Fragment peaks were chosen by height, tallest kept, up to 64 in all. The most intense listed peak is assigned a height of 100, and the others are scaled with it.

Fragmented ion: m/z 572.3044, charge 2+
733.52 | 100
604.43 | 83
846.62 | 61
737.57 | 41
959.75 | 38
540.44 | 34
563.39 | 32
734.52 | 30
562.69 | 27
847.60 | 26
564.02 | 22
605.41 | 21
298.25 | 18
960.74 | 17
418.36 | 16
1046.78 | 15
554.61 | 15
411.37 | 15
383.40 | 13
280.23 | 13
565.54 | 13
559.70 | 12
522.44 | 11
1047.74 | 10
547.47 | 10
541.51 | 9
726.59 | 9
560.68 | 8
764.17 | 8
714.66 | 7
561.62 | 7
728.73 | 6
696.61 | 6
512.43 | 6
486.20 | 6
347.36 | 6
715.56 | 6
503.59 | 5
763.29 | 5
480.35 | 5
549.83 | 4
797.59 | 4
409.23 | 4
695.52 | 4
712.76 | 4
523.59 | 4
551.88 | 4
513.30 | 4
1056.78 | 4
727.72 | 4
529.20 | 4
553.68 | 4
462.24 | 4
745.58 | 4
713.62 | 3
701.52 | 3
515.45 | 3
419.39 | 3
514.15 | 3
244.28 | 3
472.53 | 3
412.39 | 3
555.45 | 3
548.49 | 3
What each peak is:
* 347.36 = y3 +TAR
* 418.36 = y4 +A
* 547.47 = y5 +E
* 604.43 = y6 +G
* 733.52 = y7 +E
* 846.62 = y8 +L
* 959.75 = y9 +L
* 1046.78 = y10 +S
* 298.25 = b3 +PSL
* 411.37 = b4 +L
* 540.44 = b5 +E
* 726.59 = b7 +GE
* 797.59 = b8 +A
* 280.23 = b3-H2O
* 522.44 = b5-H2O
* 383.40 = a4
* 512.43 = a5
* 563.39 = precursor-H2O++
* 412.39 = b4 isotope
* 419.39 = y4 isotope
* 523.59 = b5-H2O isotope
* 541.51 = b5 isotope
* 548.49 = y5 isotope
* 605.41 = y6 isotope
* 727.72 = b7 isotope
* 734.52 = y7 isotope
* 847.60 = y8 isotope
* 960.74 = y9 isotope
* 1047.74 = y10 isotope
Top candidate: PSLLEGEATAR (secure, 99%)
Monoisotopic mass: 1142.5932 Da; Mass error: +1.0 ppm; Share of listed intensity explained: 70%; Precursor neutral mass: 1142.594 Da; Order taken from the database: T9-R11

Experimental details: The sample comes from Selaginella moellendorffii. Native extract in Tris/NaCl/NP40 buffer; SEC or triple-column ion exchange (PolyWax, PolyWax, PolyCAT) HPLC fractionation; SP3 or ultrafiltration buffer exchange, reduction/alkylation, trypsin digest, C18 desalting; 75 min data-dependent LC-MS/MS on Orbitrap Fusion/Lumos. Experimental condition: run type: fraction series; material: green tissue; extract: native protein extract, size exclusion chromatography; fraction: SEC fraction 20. Protein cleavage by trypsin. Source instrument: Orbitrap Fusion Lumos. Fragment m/z values are accurate only to about 0.5.